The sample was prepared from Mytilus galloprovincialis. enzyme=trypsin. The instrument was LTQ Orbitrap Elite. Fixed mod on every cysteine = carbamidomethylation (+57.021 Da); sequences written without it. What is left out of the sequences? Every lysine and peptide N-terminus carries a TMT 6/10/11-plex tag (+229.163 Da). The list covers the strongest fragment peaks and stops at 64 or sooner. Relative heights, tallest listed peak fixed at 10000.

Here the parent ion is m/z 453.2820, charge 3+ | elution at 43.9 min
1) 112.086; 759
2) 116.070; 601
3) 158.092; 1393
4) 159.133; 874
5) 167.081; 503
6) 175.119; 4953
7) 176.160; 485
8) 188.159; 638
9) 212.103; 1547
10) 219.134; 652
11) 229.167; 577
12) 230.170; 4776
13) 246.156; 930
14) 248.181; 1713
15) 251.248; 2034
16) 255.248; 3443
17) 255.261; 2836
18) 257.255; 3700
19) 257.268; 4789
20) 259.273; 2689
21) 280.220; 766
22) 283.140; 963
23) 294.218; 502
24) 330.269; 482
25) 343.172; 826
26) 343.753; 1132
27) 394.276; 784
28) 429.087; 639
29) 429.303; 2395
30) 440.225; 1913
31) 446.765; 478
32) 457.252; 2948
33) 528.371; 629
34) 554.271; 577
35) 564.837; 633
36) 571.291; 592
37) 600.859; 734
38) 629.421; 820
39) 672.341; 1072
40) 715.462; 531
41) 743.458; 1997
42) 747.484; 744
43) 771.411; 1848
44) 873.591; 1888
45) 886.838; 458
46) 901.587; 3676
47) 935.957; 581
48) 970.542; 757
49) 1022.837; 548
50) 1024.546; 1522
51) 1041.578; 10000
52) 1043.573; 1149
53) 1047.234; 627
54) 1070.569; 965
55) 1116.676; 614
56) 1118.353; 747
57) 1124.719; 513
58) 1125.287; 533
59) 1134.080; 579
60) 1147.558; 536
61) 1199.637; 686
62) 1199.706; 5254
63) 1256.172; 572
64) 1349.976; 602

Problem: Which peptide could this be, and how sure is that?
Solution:
1. KVTNPNAR - confident

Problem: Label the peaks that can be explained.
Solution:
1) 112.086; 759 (imm. R-NH3)
2) 116.070; 601 (?)
3) 158.092; 1393 (y1-NH3)
4) 159.133; 874 (?)
5) 167.081; 503 (?)
6) 175.119; 4953 (y1)
7) 176.160; 485 (?)
8) 188.159; 638 (?)
9) 212.103; 1547 (?)
10) 219.134; 652 (?)
11) 229.167; 577 (?)
12) 230.170; 4776 (cleaved tag)
13) 246.156; 930 (y2)
14) 248.181; 1713 (?)
15) 251.248; 2034 (?)
16) 255.248; 3443 (?)
17) 255.261; 2836 (?)
18) 257.255; 3700 (?)
19) 257.268; 4789 (?)
20) 259.273; 2689 (?)
21) 280.220; 766 (?)
22) 283.140; 963 (internal-PNA)
23) 294.218; 502 (b1(2+))
24) 330.269; 482 (?)
25) 343.172; 826 (y3-NH3)
26) 343.753; 1132 (b2(2+))
27) 394.276; 784 (b3(2+))
28) 429.087; 639 (?)
29) 429.303; 2395 (?)
30) 440.225; 1913 (y4-NH3)
31) 446.765; 478 (?)
32) 457.252; 2948 (y4)
33) 528.371; 629 (?)
34) 554.271; 577 (y5-NH3)
35) 564.837; 633 (?)
36) 571.291; 592 (y5)
37) 600.859; 734 (?)
38) 629.421; 820 (?)
39) 672.341; 1072 (y6)
40) 715.462; 531 (?)
41) 743.458; 1997 (?)
42) 747.484; 744 (?)
43) 771.411; 1848 (y7)
44) 873.591; 1888 (a4)
45) 886.838; 458 (?)
46) 901.587; 3676 (b4)
47) 935.957; 581 (?)
48) 970.542; 757 (?)
49) 1022.837; 548 (?)
50) 1024.546; 1522 (?)
51) 1041.578; 10000 (?)
52) 1043.573; 1149 (?)
53) 1047.234; 627 (?)
54) 1070.569; 965 (?)
55) 1116.676; 614 (?)
56) 1118.353; 747 (?)
57) 1124.719; 513 (?)
58) 1125.287; 533 (?)
59) 1134.080; 579 (?)
60) 1147.558; 536 (?)
61) 1199.637; 686 (?)
62) 1199.706; 5254 (?)
63) 1256.172; 572 (?)
64) 1349.976; 602 (?)

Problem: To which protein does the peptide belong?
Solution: 60S ribosomal protein L32 (MGAL_10B075356, A0A8B6HBC0), residues 120 to 127.

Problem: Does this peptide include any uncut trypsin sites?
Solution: Cleavage did not occur after K1; the total is 1.

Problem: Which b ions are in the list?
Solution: b1, b2, b3 and b4.